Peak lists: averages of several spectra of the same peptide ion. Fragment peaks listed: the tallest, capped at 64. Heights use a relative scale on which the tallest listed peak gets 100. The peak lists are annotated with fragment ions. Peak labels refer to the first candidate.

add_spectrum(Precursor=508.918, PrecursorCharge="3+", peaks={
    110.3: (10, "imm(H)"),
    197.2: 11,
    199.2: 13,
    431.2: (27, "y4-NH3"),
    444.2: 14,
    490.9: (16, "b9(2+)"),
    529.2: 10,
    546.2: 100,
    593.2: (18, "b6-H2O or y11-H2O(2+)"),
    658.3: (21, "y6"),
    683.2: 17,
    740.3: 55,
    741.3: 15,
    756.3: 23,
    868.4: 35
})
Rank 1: IAHSDSQQIPSGER (toss-up)

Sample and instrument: The specimen is from Zea mays. Tandem mass spectra were obtained by HCD. The fragment scans are low resolution (about ±0.5 m/z).